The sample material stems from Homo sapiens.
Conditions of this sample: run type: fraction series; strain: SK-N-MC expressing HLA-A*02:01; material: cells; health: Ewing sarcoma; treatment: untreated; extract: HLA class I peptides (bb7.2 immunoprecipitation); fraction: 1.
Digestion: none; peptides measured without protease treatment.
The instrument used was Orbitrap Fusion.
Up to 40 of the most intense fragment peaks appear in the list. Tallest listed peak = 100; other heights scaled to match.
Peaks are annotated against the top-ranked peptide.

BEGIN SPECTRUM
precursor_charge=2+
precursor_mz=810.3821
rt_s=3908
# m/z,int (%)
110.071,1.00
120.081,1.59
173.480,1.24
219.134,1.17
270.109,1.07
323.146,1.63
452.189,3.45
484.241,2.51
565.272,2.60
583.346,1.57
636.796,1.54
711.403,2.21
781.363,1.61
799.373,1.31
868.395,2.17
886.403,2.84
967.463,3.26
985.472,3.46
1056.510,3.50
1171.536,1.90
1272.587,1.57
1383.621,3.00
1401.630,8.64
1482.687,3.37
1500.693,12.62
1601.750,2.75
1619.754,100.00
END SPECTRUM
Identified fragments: 219.134 y2 +VT; 323.146 b3 +GQH; 452.189 b4 +E; 565.272 b5 +I; 799.373 b7 +SF; 886.403 b8 +S; 985.472 b9 +V; 1056.510 b10 +A; 1171.536 b11 +D; 1272.587 b12 +T; 636.796 b12^2; 1401.630 b13 +E; 1500.693 b14 +V; 781.363 b7-H2O; 868.395 b8-H2O; 967.463 b9-H2O; 1383.621 b13-H2O; 1482.687 b14-H2O; 1619.754 precursor; 110.071 imm(H); 120.081 imm(F)
Candidates, best first: {"GQHEISFSVADTEVT": "firm"}
Modified residues: none
Molecular formula: C69H106N18O27
Backbone bonds with an ion: 11 of 14
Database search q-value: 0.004
Source protein: Zinc finger protein 148 (ZNF148, Q9UQR1)
Position in protein: 554-568
Neutral mass: 1618.750 Da